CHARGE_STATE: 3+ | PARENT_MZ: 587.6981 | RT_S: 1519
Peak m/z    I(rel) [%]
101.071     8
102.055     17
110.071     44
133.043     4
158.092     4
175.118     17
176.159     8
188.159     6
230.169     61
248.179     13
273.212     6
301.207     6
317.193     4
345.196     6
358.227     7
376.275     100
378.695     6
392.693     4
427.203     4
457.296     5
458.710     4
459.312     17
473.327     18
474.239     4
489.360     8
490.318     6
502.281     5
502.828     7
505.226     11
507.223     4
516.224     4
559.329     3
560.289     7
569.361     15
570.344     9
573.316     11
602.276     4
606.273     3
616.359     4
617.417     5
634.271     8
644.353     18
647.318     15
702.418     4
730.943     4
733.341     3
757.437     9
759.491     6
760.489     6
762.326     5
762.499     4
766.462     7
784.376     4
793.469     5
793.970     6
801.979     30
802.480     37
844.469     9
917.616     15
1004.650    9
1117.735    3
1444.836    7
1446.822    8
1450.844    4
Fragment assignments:
| m/z | ion |
|---|---|
| 376.275 | y1 +K(tmt) |
| 917.616 | y4 +PSK(tmt) |
| 459.312 | y4++ |
| 1004.650 | y5 +S |
| 502.828 | y5++ |
| 1117.735 | y6 +L |
| 730.943 | y11++ |
| 301.207 | b1 +(tmt)-A |
| 358.227 | b2 +G |
| 502.281 | b4 +GS |
| 573.316 | b5 +A |
| 644.353 | b6 +A |
| 757.437 | b7 +L |
| 844.469 | b8 +S |
| 273.212 | a1 |
| 616.359 | a6 |
| 230.169 | whole tag |
Putative IDs:
#1 (tmt)-AGGSAALSPSK(tmt)K(tmt) [high, 99%]
Mods: a TMT 6/10/11-plex tag on the N-terminus, a TMT 6/10/11-plex tag on K11 and a TMT 6/10/11-plex tag on K12
Formula: C69[13C]12H140N17[15N]3O22
Calculated monoisotopic mass: 1760.0765 Da
Intensity explained: 41%
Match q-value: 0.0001
Species: Homo sapiens
Precursor neutral mass: 1760.072 Da

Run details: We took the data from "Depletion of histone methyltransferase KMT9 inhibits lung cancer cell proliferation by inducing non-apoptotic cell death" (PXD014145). This sample is of Homo sapiens origin. The sample: strain: A549; material: cells; time: 3 days after transfection; medium: DMEM with 10% fetal calf serum; mixed conditions: siControl and siKMT9alpha knock-down, 4 replicates each. The peptides result from digestion with trypsin. Acquisition: HCD on Q Exactive.